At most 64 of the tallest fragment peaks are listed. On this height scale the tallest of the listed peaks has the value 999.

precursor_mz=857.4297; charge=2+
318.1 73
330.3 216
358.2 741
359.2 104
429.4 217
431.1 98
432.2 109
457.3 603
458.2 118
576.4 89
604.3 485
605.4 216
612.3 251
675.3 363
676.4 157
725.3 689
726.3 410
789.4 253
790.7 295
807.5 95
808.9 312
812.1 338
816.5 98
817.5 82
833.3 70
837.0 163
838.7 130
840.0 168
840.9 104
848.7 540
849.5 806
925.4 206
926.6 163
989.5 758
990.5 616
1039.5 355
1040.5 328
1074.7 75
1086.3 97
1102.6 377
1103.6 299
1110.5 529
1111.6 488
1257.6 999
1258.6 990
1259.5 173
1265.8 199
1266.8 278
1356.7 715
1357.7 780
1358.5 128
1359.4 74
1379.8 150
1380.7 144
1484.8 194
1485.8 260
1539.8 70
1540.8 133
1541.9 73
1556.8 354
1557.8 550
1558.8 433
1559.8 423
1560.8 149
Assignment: (tmt)-QVFANAELYNC(cam)R
Estimated probability: 0.99
Competing matches: none
Mods: a TMT 6/10/11-plex tag on the N-terminus and carbamidomethylation on C11 | Precursor mass error: -3.4 ppm | Share of listed intensity explained: 58% | Backbone bonds with an ion: 10 of 11 | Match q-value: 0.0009 | Protein: Tyrosine-protein kinase BAZ1B (Baz1b, Q9Z277) | Position in protein: 1406-1417 | Organism: Mus musculus | Observed mass: 1712.845 Da | Stretches of unproven order: A6-E7
Annotated peaks: y(10) 1257.6, y(10) 13C 1258.6, b(7) 989.5, b(1) 358.2, y(11) 1356.7, y(5) 725.3, b(2) 457.3, parent-H2O²⁺ 848.7, y(9) 1110.5, b(3) 604.3, y(5) 13C 726.3, b(8) 1102.6, b(4) 675.3, y(8) 1039.5, b(8) 13C 1103.6, b(5) 789.4, y(4) 612.3, a(2) 429.4, a(1) 330.3, b(3) 13C 605.4, y(7) 925.4, b(9) 1265.8, b(4) 13C 676.4, b(10) 1379.8, b(10) 13C 1380.7, b(2) 13C 458.2, y(3)-NH3 432.2, b(1) 13C 359.2, y(3)-H2O 431.1, a(3) 576.4, a(8) 1074.7, y(2)-NH3 318.1, b(11) 1539.8

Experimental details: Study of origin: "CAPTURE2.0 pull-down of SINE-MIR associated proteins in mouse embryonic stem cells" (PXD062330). The sample comes from Mus musculus. Proteolysis: trypsin. The measurements used Orbitrap Eclipse as the mass spectrometer and CID for fragmentation. Expect fragment mass errors of up to 0.5 m/z.